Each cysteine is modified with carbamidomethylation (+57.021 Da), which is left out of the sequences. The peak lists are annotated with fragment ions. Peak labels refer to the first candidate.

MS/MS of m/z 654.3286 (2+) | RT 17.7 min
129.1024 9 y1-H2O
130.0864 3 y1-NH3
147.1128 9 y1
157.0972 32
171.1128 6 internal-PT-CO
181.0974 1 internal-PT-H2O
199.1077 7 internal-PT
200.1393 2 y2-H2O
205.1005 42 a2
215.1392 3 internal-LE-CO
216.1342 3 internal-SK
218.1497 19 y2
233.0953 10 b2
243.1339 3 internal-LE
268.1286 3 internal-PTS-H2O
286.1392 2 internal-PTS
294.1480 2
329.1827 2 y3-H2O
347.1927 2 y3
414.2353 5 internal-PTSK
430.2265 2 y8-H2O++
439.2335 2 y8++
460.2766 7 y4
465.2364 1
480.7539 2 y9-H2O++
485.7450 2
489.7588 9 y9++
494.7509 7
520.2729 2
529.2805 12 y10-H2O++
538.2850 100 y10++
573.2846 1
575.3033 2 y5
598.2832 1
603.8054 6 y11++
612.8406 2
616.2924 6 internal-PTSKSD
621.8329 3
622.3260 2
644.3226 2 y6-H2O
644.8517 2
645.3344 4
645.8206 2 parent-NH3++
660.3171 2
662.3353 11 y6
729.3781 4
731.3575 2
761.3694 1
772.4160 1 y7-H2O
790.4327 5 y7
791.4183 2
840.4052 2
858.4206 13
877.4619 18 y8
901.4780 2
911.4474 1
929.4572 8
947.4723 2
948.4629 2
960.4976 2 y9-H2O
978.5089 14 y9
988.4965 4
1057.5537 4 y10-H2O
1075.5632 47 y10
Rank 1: TMPTSKSDLEAK - near certain
Formula: C54H94N14O21S
Explained intensity: 79%
Cleavages seen: 11 of 11

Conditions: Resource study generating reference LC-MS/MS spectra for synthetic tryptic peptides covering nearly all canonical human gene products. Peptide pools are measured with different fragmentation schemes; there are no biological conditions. Recorded for this sample: run type: standard. The spectra were recorded with HCD fragmentation. The sample consists of synthetic peptides.